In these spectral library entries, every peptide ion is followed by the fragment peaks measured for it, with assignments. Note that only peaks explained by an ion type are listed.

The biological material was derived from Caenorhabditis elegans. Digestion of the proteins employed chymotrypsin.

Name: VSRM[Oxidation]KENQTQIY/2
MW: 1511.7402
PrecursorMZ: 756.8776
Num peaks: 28
159.113 110 a2
182.081 385 y1
187.108 113 b2
295.166 266 y2
343.209 203 b3
405.214 170 y3-H2O
431.216 111 b7^2
554.341 168 b5-CH4SO
618.339 176 b5
683.384 251 b6-CH4SO
729.372 160 b6-H2O
797.427 290 b7-CH4SO
844.399 107 b7-NH3
861.424 272 b7
925.485 603 b8-CH4SO
961.487 178 a8
972.458 384 b8-NH3
989.484 560 b8
1026.534 525 b9-CH4SO
1062.537 248 a9
1072.521 501 b9-H2O
1090.534 564 b9
1154.592 999 b10-CH4SO
1200.580 388 b10-H2O
1218.591 978 b10
1267.674 213 b11-CH4SO
1303.680 379 a11
1331.675 222 b11
Confidence: confident, 99%